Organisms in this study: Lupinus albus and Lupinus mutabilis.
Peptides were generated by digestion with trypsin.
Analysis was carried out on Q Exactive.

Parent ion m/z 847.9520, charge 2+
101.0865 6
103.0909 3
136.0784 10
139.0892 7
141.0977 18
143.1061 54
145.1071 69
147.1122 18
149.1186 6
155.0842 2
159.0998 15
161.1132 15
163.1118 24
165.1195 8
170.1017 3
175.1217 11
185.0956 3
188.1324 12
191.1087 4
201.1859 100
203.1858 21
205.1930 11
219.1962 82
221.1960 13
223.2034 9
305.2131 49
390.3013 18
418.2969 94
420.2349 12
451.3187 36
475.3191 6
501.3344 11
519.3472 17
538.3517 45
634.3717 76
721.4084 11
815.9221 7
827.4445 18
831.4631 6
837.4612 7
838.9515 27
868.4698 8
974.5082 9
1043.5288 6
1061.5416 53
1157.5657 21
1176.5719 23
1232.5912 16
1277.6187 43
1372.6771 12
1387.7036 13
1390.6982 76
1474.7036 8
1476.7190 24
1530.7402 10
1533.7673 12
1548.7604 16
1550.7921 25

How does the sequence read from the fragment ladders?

In neutral form, the 2+ precursor at m/z 847.9520 has a mass of 1693.889 Da.

y ladder, starting at 19.018 for water plus a proton, read from the C-terminus:
y1 451.3187: +432.3009 = K(+304.21)
y2 538.3517: +87.0330 = S
y? 827.4445: +289.0928 = a gap, not read here
y? 974.5082: +147.0637 = F
y? 1061.5416: +87.0334 = S
y? 1176.5719: +115.0303 = tentatively D
y? 1277.6187: +101.0468 = T
MH+ - last y ion: 417.28 = L/I with the terminal +304.21

b series, read from the N-terminus, beginning at a proton (1.007):
b1 418.2969: +417.2896 = L/I with the terminal +304.21
b2 519.3472: +101.0503 = T
b3 634.3717: +115.0245 = tentatively D
b4 721.4084: +87.0367 = S
b5 868.4698: +147.0614 = F
b? 1157.5657: +289.0959 = a gap, not read here
Spacing between the final b ion and MH+ minus water: 519.32 = a gap consistent with K(+304.21) + S

Together the steps give (+304.21)-LT{115.0245}SF{289.0959}SK(+304.21), with each open stretch written as its mass. I and L are not distinguished.

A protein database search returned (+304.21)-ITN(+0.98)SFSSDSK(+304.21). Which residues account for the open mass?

- N(+0.98): calculated 115.027, observed 115.0245
- SSD: calculated 289.091, observed 289.0959
The whole peptide comes to 1693.898 Da, against 1693.889 measured.

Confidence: very high
Fragment ions: 418.2969 -> b1, 634.3717 -> b3, 1061.5416 -> y7, 305.2131 -> whole tag, 538.3517 -> y2, 1277.6187 -> y9, 451.3187 -> y1, 838.9515 -> prec-H2O 2+, 1176.5719 -> y8, 1157.5657 -> b8, 827.4445 -> y5, 390.3013 -> a1, 519.3472 -> b2, 501.3344 -> b2-H2O, 721.4084 -> b4, 974.5082 -> y6, 868.4698 -> b5, 1043.5288 -> y7-H2O